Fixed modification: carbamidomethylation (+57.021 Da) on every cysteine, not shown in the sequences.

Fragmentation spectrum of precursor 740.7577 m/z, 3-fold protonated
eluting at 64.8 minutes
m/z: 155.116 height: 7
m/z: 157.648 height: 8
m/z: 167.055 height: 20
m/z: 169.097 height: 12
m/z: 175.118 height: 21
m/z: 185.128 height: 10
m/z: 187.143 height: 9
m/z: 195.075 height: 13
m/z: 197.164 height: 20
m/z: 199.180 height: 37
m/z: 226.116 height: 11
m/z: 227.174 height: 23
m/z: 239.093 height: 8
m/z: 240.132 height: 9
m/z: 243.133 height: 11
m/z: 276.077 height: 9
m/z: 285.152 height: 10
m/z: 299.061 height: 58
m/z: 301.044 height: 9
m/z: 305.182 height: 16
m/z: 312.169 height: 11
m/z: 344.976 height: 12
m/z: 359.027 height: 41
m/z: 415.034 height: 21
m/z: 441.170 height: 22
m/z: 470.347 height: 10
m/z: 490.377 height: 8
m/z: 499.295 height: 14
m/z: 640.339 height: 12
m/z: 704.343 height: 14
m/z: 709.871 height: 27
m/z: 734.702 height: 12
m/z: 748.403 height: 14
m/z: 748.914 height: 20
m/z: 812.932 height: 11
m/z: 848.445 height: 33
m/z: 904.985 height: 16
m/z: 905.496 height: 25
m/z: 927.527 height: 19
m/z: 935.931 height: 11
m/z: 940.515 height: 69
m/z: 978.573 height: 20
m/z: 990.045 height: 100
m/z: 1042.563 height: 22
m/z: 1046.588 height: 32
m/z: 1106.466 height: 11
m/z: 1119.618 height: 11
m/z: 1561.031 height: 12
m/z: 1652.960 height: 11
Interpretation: KIVALAEVRPTDSVLEIGPGR
Estimated probability: 99%
Mods: none; Elemental formula: C98H170N28O30; Calculated monoisotopic mass: 2219.2638 Da; Precursor error: -5.6 ppm; Share of listed intensity explained: 38%; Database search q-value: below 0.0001; Taxon: Nitrospira moscoviensis; Neutral mass: 2219.251 Da
Explained peaks: 175.118 = y1; 312.169 = y3-17; 499.295 = y5; 748.403 = y14^2; 812.932 = y15^2; 848.445 = y16^2; 904.985 = y17^2; 927.527 = y9; 940.515 = y18^2; 990.045 = y19^2; 1042.563 = y10; 1046.588 = y20^2

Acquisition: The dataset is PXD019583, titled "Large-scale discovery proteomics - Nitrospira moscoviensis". The sample was sourced from Nitrospira moscoviensis. Conditions of this sample: run type: fraction series; strain: M-1; genome: NZ_CP011801.1; material: cells; medium: NOB mineral salts medium with nitrite; setting: membrane bioreactor, steady state; extract: soluble protein fraction, high pH reversed-phase fractionated; fraction: high pH fraction 6. The proteins were cleaved with trypsin. Which instrument? Q Exactive.